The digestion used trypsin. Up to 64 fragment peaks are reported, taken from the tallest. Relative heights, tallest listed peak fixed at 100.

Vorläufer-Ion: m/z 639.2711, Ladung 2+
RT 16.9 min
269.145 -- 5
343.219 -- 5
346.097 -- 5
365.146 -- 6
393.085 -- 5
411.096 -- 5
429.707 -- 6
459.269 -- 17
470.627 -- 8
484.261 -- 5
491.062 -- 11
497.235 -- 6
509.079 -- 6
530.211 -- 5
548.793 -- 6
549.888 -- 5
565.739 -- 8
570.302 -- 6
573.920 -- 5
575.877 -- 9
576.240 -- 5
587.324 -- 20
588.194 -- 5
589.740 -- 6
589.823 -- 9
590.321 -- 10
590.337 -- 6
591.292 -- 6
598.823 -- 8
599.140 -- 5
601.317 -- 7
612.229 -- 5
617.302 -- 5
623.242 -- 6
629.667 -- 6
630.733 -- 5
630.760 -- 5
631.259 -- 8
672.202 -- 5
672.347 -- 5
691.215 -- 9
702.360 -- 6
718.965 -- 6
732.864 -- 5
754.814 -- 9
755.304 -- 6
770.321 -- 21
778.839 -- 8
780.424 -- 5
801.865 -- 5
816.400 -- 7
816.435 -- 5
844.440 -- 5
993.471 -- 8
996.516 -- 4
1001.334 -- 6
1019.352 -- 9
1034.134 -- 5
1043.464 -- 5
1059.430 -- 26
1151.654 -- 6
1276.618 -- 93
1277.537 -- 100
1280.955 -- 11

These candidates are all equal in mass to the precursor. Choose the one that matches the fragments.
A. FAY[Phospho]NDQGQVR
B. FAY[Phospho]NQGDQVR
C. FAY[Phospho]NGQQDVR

A fits best. In terms of matched b and y ions, the counts are 8 for A, 5 for B and 5 for C.

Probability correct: 99%
Ions assigned: 459.269 [y(4)], 530.211 [y(8)++], 565.739 [y(9)++], 570.302 [y(5)-NH3], 587.324 [y(5)], 630.760 [parent-NH3++], 691.215 [b(5)], 702.360 [y(6)], 816.400 [y(7)], 1059.430 [y(8)], 1277.537 [parent]